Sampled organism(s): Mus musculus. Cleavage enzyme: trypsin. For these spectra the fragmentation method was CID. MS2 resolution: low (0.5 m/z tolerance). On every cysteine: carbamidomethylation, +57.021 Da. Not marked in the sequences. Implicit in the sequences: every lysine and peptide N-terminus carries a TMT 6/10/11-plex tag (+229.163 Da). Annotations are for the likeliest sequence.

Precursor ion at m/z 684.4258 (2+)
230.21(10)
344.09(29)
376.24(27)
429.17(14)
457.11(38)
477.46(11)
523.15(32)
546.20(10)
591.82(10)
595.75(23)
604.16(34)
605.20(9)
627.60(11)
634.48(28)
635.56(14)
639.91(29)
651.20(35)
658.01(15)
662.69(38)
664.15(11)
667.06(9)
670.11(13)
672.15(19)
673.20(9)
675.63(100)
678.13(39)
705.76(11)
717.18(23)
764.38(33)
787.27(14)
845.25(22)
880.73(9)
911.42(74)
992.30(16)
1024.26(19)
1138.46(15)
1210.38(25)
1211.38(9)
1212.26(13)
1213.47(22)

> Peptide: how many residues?
7 residues long.

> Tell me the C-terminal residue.
K (lysine).

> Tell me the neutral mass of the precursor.
1366.837 Da; that is (m/z − 1.00728) times 2.

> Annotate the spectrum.
376.24: y1 +K, 523.15: y2 +F, 651.20: y3 +Q, 764.38: y4 +L, 911.42: y5 +F, 1024.26: y6 +I, 344.09: b1 +N, 457.11: b2 +I, 604.16: b3 +F, 717.18: b4 +L, 845.25: b5 +Q, 992.30: b6 +F, 429.17: a2, 675.63: prec-H2O 2+, 605.20: b3 M+1

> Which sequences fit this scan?
* NIFLQFK - secure, 99%